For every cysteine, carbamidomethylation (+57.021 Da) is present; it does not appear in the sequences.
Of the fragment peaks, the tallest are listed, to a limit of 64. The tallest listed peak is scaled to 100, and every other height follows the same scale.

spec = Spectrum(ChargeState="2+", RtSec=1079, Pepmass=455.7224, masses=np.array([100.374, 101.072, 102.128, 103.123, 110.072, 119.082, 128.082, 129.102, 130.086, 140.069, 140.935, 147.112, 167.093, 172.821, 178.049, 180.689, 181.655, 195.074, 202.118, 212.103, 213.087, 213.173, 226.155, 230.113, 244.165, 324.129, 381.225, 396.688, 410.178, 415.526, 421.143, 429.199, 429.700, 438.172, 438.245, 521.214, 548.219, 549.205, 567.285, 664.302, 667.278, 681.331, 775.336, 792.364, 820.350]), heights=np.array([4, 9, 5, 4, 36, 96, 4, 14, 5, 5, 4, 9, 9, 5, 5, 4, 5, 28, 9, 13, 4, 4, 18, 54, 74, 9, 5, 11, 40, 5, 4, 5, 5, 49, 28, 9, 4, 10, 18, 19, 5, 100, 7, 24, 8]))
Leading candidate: TQNEGHPK
Estimated confidence: high
Chemical formula: C37H59N13O14
Calculated monoisotopic mass: 909.4304 Da
Error: -0.2 ppm
Explained intensity: 65%
Cleavages seen: 6 of 7
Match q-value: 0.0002
Protein: Peptidyl-prolyl cis-trans isomerase FKBP7 (FKBP7, Q9Y680)
Protein positions: 76-83
Taxon: Homo sapiens
Labelled peaks: 101.07 immonium Q; 110.07 immonium H; 129.10 y1-H2O; 130.09 y1-NH3; 147.11 y1; 202.12 a2; 212.10 b2-H2O; 213.09 b2-NH3; 226.16 y2-H2O; 230.11 b2; 244.17 y2; 324.13 internal EGH; 381.23 y3; 396.69 y7-NH3 2+; 438.17 internal NEGH; 438.25 y4; 567.29 y5; 664.30 y6-NH3; 667.28 b6; 681.33 y6; 792.36 y7-NH3

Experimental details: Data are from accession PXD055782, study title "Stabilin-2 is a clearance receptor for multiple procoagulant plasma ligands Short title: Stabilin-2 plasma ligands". The sample originates from Homo sapiens. Digestion: trypsin. Instrument: Q Exactive; fragmentation: HCD.